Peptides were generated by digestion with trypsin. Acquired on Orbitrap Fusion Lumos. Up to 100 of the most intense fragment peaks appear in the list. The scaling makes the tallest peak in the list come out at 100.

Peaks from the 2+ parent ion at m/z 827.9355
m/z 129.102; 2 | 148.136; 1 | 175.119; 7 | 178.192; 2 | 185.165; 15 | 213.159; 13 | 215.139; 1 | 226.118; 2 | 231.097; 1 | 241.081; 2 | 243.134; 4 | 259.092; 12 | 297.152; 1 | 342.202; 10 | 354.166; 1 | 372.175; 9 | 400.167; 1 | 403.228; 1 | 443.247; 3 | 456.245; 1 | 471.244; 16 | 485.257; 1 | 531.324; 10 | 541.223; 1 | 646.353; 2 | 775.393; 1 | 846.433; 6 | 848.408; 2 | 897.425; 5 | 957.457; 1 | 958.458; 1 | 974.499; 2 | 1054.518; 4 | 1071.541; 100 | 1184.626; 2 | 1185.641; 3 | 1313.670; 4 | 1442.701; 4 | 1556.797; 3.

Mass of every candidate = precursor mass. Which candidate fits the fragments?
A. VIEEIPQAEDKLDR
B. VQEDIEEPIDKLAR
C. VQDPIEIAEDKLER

A, which is VIEEIPQAEDKLDR. The number of matched b and y ions is 13 for A, 1 for B and 1 for C.

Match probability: 0.99
Labelled peaks: y1 (175.12); a2 (185.17); b2 (213.16); int(IE-CO) (215.14); int(PQ) (226.12); int(EE-CO) (231.10); int(EE-H2O) (241.08); int(IE) (243.13); int(EE) (259.09); b3 (342.20); int(IEE-H2O) (354.17); int(IEE) (372.18); y3 (403.23); a4 (443.25); b4 (471.24); int(IEEI) (485.26); y4 (531.32); int(PQAED) (541.22); y5 (646.35); y6 (775.39); y7 (846.43); y8-NH3 (957.46); y9-NH3 (1054.52); y9 (1071.54); y10 (1184.63); y11 (1313.67); y12 (1442.70)